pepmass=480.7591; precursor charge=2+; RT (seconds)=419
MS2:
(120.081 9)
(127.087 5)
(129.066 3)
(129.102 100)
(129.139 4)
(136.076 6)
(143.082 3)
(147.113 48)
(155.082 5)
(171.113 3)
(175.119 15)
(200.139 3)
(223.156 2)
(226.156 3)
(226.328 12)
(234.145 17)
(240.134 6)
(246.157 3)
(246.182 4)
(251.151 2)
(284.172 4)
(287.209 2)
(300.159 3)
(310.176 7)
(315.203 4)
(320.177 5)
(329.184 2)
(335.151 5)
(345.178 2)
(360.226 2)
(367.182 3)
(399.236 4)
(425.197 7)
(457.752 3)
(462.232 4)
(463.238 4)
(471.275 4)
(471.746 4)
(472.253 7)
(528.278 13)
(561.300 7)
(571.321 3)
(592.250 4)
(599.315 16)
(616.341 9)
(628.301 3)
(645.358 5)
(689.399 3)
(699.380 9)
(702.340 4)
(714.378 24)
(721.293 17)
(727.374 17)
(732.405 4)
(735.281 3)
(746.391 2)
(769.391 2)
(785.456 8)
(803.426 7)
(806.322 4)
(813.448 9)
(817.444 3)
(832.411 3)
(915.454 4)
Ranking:
1. RLEEAQSK | 0.95
Mods: none
Formula: C39H69N13O15
Theoretical neutral mass: 959.5036 Da
Precursor error: +0.0 ppm
Matched intensity: 45%
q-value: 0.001
From protein: 1-phosphatidylinositol 4,5-bisphosphate phosphodiesterase beta-1 (Plcb1, P10687)
Protein positions: 1112-1119
Observed mass: 959.504 Da
Order not fixed by the main ion series: R1-E3
Fragment annotation: y1-H2O = 129.102 | y1 = 147.113 | y2 = 234.145 | b5 2+ = 300.159 | y3-NH3 = 345.178 | b3 = 399.236 | b4 = 528.278 | a5 = 571.321 | b5 = 599.315 | a6 = 699.380 | b6 = 727.374

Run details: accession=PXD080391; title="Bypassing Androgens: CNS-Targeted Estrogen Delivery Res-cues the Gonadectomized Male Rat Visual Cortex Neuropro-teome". Source organism: Rattus norvegicus. Experimental condition: strain: Brown Norway; material: visual cortex. Digestion protease: trypsin. The instrument was Orbitrap Exploris 480.